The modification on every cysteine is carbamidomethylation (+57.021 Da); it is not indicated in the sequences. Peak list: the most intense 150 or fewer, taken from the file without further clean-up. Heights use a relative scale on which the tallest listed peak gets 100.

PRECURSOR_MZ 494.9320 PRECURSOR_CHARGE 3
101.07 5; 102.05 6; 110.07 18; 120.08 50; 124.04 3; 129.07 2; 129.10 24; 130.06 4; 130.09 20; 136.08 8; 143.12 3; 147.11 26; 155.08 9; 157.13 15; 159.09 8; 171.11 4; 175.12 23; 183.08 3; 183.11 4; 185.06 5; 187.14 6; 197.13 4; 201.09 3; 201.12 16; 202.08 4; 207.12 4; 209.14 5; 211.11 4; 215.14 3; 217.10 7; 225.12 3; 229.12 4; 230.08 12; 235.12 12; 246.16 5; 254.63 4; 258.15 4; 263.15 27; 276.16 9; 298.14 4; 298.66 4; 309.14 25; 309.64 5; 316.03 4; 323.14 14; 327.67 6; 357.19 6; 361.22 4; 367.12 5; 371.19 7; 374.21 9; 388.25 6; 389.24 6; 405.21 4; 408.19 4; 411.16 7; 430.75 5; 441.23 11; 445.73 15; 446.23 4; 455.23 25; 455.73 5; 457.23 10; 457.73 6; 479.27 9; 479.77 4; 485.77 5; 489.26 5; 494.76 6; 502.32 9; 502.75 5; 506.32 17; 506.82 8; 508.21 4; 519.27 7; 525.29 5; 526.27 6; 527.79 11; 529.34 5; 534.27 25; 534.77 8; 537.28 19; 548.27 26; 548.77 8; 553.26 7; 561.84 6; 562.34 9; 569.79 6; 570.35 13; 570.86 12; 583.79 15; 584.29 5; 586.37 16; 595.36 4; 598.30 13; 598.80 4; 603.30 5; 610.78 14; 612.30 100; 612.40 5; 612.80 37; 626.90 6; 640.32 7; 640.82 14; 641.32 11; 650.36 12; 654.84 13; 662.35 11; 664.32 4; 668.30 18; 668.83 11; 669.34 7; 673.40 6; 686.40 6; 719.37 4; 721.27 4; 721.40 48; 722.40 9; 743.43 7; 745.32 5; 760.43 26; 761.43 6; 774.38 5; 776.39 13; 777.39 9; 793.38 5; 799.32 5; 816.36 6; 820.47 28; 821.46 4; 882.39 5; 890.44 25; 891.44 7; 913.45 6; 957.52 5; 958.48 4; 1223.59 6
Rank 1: RRPDESPAWAGIK
Match probability: 99%
Chemical formula: C65H103N21O19 | Theoretical neutral mass: 1481.7739 Da | Error: +0.2 ppm | Intensity explained: 27% | Cleavages seen: 8 of 12 | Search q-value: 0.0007 | Protein: Carrier superfamily protein (TGME49_248320, A0A125YYN4) | Protein's organism: Toxoplasma gondii | Neutral mass: 1481.774 Da | Stretches of unproven order: R1-D4, P7-A8
Peak labels: 102.05 (imm. E) | 129.10 (y1-H2O) | 130.09 (y1-NH3) | 147.11 (y1) | 159.09 (imm. W) | 254.63 (b4-NH3 2+) | 263.15 (b4 2+) | 327.67 (b5 2+) | 371.19 (b6 2+) | 388.25 (y4) | 455.23 (b8 2+) | 455.73 (b8 2+ isotope) | 525.29 (b4) | 548.27 (b9 2+) | 548.77 (b9 2+ isotope) | 583.79 (b10 2+) | 584.29 (b10 2+ isotope) | 603.30 (b11-H2O 2+) | 612.30 (b11 2+) | 612.80 (b11 2+ isotope) | 654.84 (y12-H2O 2+) | 1223.59 (b11)

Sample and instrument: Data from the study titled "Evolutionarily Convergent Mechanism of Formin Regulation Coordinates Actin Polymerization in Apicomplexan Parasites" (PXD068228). In terms of species, the sample is from Toxoplasma gondii ME49. Conditions of this sample: strain: ME49; extract: in-gel tryptic digest. Proteolytic enzyme: trypsin. Acquisition was done on Orbitrap Eclipse.